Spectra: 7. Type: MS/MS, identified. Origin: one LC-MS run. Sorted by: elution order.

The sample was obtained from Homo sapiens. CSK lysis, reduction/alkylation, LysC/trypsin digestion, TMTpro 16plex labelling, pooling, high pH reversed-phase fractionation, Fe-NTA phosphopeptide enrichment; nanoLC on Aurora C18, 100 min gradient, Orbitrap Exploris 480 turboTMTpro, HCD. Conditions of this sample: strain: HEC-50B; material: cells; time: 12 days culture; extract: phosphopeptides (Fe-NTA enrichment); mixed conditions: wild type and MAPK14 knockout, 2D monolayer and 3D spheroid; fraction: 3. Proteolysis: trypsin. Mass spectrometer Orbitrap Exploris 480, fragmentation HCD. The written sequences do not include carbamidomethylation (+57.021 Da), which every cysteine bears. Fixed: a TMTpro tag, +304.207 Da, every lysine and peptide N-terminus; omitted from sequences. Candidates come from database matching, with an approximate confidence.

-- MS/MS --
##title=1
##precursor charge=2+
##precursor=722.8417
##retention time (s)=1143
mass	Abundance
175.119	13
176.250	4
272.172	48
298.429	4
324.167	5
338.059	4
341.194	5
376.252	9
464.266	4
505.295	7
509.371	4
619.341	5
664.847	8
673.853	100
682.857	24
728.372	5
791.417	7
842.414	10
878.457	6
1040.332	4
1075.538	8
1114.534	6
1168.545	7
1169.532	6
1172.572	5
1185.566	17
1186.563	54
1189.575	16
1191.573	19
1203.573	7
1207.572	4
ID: AENTASQS[+79.9663]PR
Match confidence: 0.99
Modifications: phosphorylation on S8 | Calculated monoisotopic mass: 1443.6680 Da | Bonds covered: 7 of 9 | Taxon: Homo sapiens | Measured neutral mass: 1443.669 Da
Ions assigned: 673.853 prec-H3PO4++; 272.172 y2; 175.119 y1; 842.414 y8-H3PO4; 376.252 b1; 1075.538 b8-H3PO4; 791.417 b5; 505.295 b2; 878.457 b6; 619.341 b3; 341.194 y3-H3PO4; 728.372 y7-H3PO4

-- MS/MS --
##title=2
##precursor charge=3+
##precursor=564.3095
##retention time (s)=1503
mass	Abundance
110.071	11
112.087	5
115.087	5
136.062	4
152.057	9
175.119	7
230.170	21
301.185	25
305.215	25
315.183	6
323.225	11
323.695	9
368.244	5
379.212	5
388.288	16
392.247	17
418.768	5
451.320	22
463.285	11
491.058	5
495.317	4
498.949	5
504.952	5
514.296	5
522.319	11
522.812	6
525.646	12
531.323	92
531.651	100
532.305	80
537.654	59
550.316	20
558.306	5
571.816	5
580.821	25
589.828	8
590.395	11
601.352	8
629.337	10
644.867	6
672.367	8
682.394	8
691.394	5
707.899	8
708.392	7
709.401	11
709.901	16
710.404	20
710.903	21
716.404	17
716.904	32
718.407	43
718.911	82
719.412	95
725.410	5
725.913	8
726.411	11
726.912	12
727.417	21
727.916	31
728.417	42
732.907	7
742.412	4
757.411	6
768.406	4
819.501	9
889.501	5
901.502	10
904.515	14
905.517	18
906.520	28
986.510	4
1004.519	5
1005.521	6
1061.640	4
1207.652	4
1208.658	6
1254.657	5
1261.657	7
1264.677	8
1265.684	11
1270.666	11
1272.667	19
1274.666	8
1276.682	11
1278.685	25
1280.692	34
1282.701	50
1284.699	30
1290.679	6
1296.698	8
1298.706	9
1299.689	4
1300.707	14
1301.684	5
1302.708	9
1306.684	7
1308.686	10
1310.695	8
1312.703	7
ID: SAS[+79.9663]PQTQRK
Match confidence: 0.99
Modifications: phosphorylation on S3 | Calculated monoisotopic mass: 1689.9060 Da | Bonds covered: 6 of 8 | Taxon: Homo sapiens | Measured neutral mass: 1689.907 Da
Ions assigned: 531.651 prec-H3PO4+++; 531.323 y6++; 532.305 b3-H3PO4; 305.215 intact tag; 451.320 y1; 392.247 b1; 522.319 y6-H2O++; 463.285 b2; 590.395 y2-NH3; 819.501 y4-NH3; 601.352 y8-H3PO4++; 757.411 b5-H3PO4; 522.812 y6-NH3++; 418.768 y4++; 558.306 prec-H2O+++; 112.087 Imm-R-NH3; 571.816 b8-H3PO4++; 368.244 y3++; 1061.640 y6

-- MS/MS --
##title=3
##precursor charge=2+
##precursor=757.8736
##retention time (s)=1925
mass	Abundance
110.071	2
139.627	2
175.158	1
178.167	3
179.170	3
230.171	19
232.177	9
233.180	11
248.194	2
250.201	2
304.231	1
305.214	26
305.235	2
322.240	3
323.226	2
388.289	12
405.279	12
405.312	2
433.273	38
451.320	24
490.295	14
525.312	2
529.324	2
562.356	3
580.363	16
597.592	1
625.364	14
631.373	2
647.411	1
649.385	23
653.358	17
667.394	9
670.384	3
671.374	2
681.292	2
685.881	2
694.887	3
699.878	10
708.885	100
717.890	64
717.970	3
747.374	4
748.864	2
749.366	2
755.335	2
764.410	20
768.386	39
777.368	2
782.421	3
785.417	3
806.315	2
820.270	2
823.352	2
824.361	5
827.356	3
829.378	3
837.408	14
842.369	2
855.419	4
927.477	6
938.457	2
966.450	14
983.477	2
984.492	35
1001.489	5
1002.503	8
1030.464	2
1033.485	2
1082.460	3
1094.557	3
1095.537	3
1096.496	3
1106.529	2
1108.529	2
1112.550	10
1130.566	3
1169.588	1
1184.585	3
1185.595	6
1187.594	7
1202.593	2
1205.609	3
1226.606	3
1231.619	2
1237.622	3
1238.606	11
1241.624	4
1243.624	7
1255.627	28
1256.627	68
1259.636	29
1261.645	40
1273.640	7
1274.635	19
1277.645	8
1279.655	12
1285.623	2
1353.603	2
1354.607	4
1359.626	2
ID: QGYDS[+79.9663]EK
Match confidence: 0.99
Modifications: phosphorylation on S5 | Calculated monoisotopic mass: 1513.7311 Da | Bonds covered: 6 of 6 | Taxon: Homo sapiens | Measured neutral mass: 1513.733 Da
Ions assigned: 708.885 prec-H3PO4++; 768.386 b4; 433.273 b1; 984.492 y6-H3PO4; 305.214 intact tag; 451.320 y1; 649.385 y3-H3PO4; 764.410 y4-H3PO4; 653.358 b3; 580.363 y2; 966.450 b6-H3PO4; 837.408 b5-H3PO4; 490.295 b2; 625.364 a3; 405.279 a1; 927.477 y5-H3PO4; 562.356 y2-H2O; 749.366 prec-NH3++; 748.864 prec-H2O++

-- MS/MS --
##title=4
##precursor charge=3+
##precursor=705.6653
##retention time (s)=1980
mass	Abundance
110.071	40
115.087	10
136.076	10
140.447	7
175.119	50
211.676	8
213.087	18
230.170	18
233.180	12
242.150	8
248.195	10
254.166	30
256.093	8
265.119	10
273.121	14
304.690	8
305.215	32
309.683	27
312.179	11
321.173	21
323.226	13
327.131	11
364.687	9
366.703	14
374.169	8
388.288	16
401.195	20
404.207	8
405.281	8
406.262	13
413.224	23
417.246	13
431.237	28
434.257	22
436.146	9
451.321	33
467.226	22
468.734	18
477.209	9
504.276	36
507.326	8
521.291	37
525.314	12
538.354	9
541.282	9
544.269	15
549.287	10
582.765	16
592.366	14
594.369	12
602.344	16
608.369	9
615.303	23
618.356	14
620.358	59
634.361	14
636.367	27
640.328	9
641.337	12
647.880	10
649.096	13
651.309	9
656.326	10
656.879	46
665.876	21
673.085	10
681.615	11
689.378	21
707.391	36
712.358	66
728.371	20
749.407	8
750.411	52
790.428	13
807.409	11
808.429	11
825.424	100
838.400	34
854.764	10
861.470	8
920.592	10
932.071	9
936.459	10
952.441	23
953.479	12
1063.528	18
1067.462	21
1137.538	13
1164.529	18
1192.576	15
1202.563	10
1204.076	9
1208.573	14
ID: ESVSTAS[+79.9663]DQPSHSLER with an M+1 precursor
Match confidence: 0.95
Modifications: phosphorylation on S7 | Calculated monoisotopic mass: 2112.9649 Da | Bonds covered: 12 of 15 | Taxon: Homo sapiens | Measured neutral mass: 2113.974 Da (M+1 peak)
Ions assigned: 825.424 y7; 620.358 b3; 175.119 y1; 110.071 Imm-H; 521.291 b2; 707.391 b4; 504.276 y4; 305.215 intact tag; 467.226 internal-HSLE; 434.257 b1; 321.173 y5++; 689.378 b4-H2O; 728.371 y6; 1063.528 b8-H3PO4; 468.734 y8-NH3++; 602.344 b3-H2O; 1208.573 y11-H3PO4; 592.366 a3; 1137.538 y10-H3PO4; 406.262 a1; 790.428 b5-H2O; 417.246 y3; 641.337 y5; 953.479 y8; 808.429 b5; 807.409 y7-H2O; 936.459 y8-NH3; 651.309 internal-PSHSLE; 364.687 y6++; 404.207 y7-H2O++; 861.470 b6-H2O

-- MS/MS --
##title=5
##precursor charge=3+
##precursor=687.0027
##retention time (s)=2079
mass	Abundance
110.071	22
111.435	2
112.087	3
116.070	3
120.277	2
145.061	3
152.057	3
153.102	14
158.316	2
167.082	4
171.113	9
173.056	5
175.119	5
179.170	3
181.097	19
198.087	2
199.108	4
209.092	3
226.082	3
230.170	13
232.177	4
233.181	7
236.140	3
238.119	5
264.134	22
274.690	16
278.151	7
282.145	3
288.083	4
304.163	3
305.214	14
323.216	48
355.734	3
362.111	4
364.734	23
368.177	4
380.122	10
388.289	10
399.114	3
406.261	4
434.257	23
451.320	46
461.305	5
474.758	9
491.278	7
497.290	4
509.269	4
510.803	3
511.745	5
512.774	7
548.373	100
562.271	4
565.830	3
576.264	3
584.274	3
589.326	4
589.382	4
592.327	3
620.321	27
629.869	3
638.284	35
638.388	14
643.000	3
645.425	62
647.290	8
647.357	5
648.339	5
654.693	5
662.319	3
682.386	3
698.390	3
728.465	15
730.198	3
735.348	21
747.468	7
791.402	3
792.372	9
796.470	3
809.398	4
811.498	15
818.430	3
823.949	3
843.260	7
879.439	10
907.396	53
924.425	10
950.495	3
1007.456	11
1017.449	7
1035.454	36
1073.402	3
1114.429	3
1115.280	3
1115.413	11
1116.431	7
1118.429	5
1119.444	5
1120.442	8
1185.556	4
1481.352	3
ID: EGEDGDQPTT[+79.9663]PPK
Match confidence: 0.98
Modifications: phosphorylation on T10 | Calculated monoisotopic mass: 2057.9804 Da | Bonds covered: 10 of 12 | Taxon: Homo sapiens | Measured neutral mass: 2057.986 Da
Ions assigned: 548.373 y2; 645.425 y3; 907.396 b6; 323.216 y3++; 451.320 y1; 1035.454 b7; 620.321 b3; 434.257 b1; 364.734 y4-H3PO4++; 735.348 b4; 181.097 internal-PT-H2O; 274.690 y2++; 728.465 y4-H3PO4; 305.214 intact tag; 1007.456 a7; 380.122 internal-PTT[+79.9663]; 792.372 b5; 171.113 internal-PT-CO; 1017.449 b7-H2O; 512.774 y6++; 491.278 b2; 173.056 internal-DG; 199.108 internal-PT; 362.111 internal-PTT[+79.9663]-H2O; 288.083 internal-DGD; 406.261 a1; 592.327 a3; 145.061 internal-DG-CO

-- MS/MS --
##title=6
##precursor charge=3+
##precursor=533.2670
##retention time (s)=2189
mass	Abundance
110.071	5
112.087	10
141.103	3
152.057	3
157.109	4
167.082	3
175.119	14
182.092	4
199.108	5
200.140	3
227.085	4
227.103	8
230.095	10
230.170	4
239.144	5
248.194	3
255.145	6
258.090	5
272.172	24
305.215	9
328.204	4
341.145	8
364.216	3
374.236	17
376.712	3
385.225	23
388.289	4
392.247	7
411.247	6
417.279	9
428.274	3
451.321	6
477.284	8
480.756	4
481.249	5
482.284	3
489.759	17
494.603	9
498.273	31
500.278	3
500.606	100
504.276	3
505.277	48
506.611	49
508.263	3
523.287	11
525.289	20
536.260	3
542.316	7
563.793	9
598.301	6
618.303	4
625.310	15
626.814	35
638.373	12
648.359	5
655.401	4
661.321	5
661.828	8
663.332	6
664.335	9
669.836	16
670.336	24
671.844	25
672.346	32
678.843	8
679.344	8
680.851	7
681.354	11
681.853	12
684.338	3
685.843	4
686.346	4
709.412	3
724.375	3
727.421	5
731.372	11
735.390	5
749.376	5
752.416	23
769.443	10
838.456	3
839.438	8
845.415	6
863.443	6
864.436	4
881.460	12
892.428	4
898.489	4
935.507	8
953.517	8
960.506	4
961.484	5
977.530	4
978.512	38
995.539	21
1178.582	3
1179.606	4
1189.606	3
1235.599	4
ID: S[+79.9663]MPENLNRPR
Match confidence: 0.99
Modifications: phosphorylation on S1 | Calculated monoisotopic mass: 1596.7768 Da | Bonds covered: 9 of 9 | Taxon: Homo sapiens | Measured neutral mass: 1596.779 Da
Ions assigned: 500.606 prec-H3PO4+++; 505.277 b2-H3PO4; 978.512 y8-NH3; 498.273 y8++; 272.172 y2; 385.225 y6++; 752.416 y6-NH3; 995.539 y8; 525.289 y4-NH3; 489.759 y8-NH3++; 175.119 y1; 638.373 y5-NH3; 881.460 y7-NH3; 731.372 b4-H3PO4; 112.087 Imm-R-NH3; 769.443 y6; 563.793 y9++; 305.215 intact tag; 227.103 internal-PE; 341.145 internal-PEN; 542.316 y4; 255.145 y2-NH3; 845.415 b5-H3PO4; 411.247 y3-NH3; 199.108 internal-PE-CO; 898.489 y7; 655.401 y5; 977.530 y8-H2O; 328.204 y5++; 157.109 y1-H2O; 428.274 y3; 724.375 internal-PENLNR; 376.712 y6-NH3++

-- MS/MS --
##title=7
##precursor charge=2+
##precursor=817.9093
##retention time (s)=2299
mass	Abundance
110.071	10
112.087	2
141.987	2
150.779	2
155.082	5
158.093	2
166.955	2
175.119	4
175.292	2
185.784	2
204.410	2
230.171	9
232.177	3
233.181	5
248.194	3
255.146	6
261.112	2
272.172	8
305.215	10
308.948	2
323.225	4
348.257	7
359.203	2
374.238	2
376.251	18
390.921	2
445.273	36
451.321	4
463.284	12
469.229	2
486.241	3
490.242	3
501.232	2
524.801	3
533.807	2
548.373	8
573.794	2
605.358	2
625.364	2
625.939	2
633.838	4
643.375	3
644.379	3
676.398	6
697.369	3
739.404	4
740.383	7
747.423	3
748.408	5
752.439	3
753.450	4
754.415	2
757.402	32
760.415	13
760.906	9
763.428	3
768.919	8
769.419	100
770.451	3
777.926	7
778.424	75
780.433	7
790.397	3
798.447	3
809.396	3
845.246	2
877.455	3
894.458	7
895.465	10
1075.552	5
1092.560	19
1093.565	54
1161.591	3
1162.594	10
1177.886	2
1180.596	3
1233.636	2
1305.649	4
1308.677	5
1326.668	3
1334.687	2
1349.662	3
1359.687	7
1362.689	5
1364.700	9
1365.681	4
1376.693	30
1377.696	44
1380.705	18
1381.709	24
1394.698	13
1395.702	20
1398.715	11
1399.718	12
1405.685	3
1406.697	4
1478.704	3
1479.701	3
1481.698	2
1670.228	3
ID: AS[+79.9663]PTHPGLMSPR
Match confidence: 0.98
Modifications: phosphorylation on S2 | Calculated monoisotopic mass: 1633.7972 Da | Bonds covered: 8 of 11 | Taxon: Homo sapiens | Measured neutral mass: 1633.804 Da
Ions assigned: 445.273 b2-H3PO4; 757.402 y7; 1092.560 y10; 376.251 b1; 110.071 Imm-H; 305.215 intact tag; 272.172 y2; 768.919 prec-H3PO4++; 348.257 a1; 740.383 y7-NH3; 894.458 y8; 780.433 b5-H3PO4; 255.146 y2-NH3; 175.119 y1; 1161.591 y11-H3PO4; 486.241 internal-PGLMS; 643.375 b4-H3PO4; 809.396 prec-NH3++; 490.242 y4; 359.203 y3; 112.087 Imm-R-NH3; 158.093 y1-NH3